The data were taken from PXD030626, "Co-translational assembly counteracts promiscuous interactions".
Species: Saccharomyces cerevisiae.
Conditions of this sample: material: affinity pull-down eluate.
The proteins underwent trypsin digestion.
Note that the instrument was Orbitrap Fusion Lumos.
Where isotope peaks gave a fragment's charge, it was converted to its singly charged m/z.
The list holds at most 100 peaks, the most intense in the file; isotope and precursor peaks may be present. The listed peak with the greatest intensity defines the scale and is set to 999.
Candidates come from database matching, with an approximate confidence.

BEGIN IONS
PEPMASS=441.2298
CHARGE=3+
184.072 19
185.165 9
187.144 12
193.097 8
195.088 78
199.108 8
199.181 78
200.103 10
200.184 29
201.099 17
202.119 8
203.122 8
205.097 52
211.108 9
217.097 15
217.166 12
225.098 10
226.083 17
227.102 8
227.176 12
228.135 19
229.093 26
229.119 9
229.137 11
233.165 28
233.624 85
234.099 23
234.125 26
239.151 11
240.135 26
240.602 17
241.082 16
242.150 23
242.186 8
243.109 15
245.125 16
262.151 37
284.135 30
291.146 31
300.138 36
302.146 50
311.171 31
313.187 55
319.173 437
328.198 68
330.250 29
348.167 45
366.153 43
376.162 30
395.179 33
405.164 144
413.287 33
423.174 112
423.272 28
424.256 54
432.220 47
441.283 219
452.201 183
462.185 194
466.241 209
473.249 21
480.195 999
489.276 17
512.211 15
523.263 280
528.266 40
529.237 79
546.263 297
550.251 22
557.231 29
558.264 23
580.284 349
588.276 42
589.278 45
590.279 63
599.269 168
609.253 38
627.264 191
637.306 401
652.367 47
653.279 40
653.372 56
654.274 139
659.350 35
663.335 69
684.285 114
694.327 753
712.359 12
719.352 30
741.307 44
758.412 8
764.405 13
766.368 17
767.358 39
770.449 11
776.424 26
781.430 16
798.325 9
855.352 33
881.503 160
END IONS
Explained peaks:
| m/z | ion |
|---|---|
| 432.220 | y3 +QER |
| 546.263 | y4 +N |
| 659.350 | y5 +I |
| 211.108 | b3++ +YKE |
| 550.251 | b4 +E |
| 663.335 | b5 +L |
| 776.424 | b6 +I |
| 529.237 | y4-NH3 |
| 758.412 | b6-H2O |
Candidates, best first:
* YKEELINQER | 0.90
Modified residues: none | Molecular formula: C57H92N16O20 | Error: +0.1 ppm | Bonds covered: 5 of 9 | Taxon: Saccharomyces cerevisiae | Precursor neutral mass: 1320.668 Da | Stretches of unproven order: Y1-E3, Q8-R10